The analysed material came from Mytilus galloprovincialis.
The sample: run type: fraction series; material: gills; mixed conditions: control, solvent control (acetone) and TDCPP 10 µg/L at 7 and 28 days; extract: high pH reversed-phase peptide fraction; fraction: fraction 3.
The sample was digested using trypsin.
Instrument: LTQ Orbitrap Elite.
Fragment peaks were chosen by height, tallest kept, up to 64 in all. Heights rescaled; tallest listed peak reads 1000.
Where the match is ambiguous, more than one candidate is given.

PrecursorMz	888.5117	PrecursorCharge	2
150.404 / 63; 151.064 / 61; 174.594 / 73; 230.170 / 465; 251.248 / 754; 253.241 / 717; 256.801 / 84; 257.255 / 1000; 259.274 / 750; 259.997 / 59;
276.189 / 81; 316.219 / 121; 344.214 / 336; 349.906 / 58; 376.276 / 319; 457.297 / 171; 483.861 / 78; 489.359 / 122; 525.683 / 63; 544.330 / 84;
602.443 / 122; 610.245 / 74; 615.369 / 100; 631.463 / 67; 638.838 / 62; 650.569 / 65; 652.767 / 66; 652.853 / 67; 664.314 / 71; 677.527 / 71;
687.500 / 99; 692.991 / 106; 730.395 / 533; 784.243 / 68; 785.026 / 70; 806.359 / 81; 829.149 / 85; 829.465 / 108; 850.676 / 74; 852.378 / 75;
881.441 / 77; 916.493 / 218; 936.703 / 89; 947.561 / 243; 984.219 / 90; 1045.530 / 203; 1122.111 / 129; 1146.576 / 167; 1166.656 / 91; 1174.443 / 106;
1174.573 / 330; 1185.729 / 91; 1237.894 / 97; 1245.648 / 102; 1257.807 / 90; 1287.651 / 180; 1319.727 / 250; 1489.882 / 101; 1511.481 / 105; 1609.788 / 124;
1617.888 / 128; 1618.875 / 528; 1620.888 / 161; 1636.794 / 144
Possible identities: {"(tmt)-NLSADVSEELLK(tmt)": "99%"}
Error: +0.4 ppm
Backbone bonds with an ion: 11 of 11
Species: Mytilus galloprovincialis
Observed mass: 1775.009 Da
Interpreted peaks:
730.395 b5
230.170 whole tag
344.214 b1
1174.573 b9
376.276 y1
1319.727 y10
947.561 y6
916.493 b7
1045.530 b8
1287.651 b10
457.297 b2
602.443 y3
489.359 y2
316.219 a1
829.465 b6
615.369 b4
544.330 b3